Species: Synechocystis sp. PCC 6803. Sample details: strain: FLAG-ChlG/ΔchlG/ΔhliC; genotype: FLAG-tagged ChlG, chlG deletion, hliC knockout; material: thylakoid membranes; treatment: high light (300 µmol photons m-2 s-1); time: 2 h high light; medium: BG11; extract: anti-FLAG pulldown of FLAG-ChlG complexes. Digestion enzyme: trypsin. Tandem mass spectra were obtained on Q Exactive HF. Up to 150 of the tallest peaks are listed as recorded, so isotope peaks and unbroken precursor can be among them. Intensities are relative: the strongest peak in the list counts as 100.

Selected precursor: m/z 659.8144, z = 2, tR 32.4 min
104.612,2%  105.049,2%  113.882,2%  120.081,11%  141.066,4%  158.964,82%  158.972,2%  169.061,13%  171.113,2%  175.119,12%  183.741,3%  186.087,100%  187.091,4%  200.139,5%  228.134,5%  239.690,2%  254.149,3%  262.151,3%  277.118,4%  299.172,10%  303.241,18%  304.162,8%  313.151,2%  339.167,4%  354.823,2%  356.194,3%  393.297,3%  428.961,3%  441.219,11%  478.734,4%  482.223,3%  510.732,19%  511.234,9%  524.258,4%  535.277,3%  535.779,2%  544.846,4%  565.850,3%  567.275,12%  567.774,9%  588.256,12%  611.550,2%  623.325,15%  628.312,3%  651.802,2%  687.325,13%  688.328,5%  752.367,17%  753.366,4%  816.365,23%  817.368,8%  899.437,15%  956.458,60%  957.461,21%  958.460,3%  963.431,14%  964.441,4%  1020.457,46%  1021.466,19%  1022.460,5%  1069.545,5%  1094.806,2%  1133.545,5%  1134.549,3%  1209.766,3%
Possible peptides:
#1 ANIGFEVM(ox)HER, secure, 99%
Theoretical neutral mass: 1317.6136 Da
Explained intensity: 79%
Bonds covered: 9 of 10
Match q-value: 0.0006
Peak labels: immonium F 120.081 | b2-NH3 169.061 | int IG 171.113 | y1 175.119 | b2 186.087 | b2 iso1 187.091 | int NI-CO 200.139 | int NI 228.134 | int FE 277.118 | b3 299.172 | y2 304.162 | b4-NH3 339.167 | b4 356.194 | y3 441.219 | y8-CH4SO++ 478.734 | y7++ 482.223 | y8++ 510.732 | y8++ iso1 511.234 | y4-CH4SO 524.258 | y9-CH4SO++ 535.277 | y9-CH4SO++ iso1 535.779 | y9++ 567.275 | y9++ iso1 567.774 | y4 588.256 | y5-CH4SO 623.325 | y5 687.325 | y5 iso1 688.328 | y6-CH4SO 752.367 | y6-CH4SO iso1 753.366 | y6 816.365 | y6 iso1 817.368 | y7-CH4SO 899.437 | y8-CH4SO 956.458 | y8-CH4SO iso1 957.461 | y8-CH4SO iso2 958.460 | y7 963.431 | y7 iso1 964.441 | y8 1020.457 | y8 iso1 1021.466 | y8 iso2 1022.460 | y9-CH4SO 1069.545 | y9 1133.545 | y9 iso1 1134.549